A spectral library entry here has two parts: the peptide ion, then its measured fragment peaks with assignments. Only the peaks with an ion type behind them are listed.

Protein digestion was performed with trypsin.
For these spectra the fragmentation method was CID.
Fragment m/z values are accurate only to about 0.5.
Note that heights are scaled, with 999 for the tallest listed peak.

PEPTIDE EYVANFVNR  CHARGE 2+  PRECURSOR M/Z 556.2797
(289.0 309) [y2]
(374.0 451) [b3-H2O]
(375.0 113) [b3-H2O iso1]
(388.1 587) [y3]
(389.1 132) [y3 iso1]
(392.0 134) [b3]
(535.2 605) [y4]
(546.9 999) [precursor-H2O²⁺]
(649.1 451) [y5]
(650.2 225) [y5 iso1]
(706.1 329) [b6-H2O]
(720.1 548) [y6]
(721.1 259) [y6 iso1]
Posterior probability: 0.99

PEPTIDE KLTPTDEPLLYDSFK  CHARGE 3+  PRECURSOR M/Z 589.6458
(343.1 206) [b3]
(381.1 44) [y3]
(386.7 256) [y6²⁺]
(440.1 170) [b4]
(441.5 203) [b8²⁺]
(442.9 102) [y7²⁺]
(491.8 999) [y8²⁺]
(496.0 175) [y4]
(498.1 317) [b9²⁺]
(545.7 258) [b10-H2O²⁺]
(554.6 787) [b10²⁺]
(636.2 182) [b11²⁺]
(656.2 55) [b6]
(659.1 962) [y5]
(660.1 432) [y5 iso1]
(693.8 76) [b12²⁺]
(712.7 117) [y12²⁺]
(737.3 57) [b13²⁺]
(763.2 41) [y13²⁺]
(772.1 427) [y6]
(773.1 250) [y6 iso1]
(785.1 362) [b7]
(786.1 172) [b7 iso1]
(885.2 68) [y7]
(886.2 42) [y7 iso1]
(982.2 101) [y8]
(983.2 55) [y8 iso1]
(995.2 150) [b9]
(996.2 97) [b9 iso1]
Posterior probability: 0.99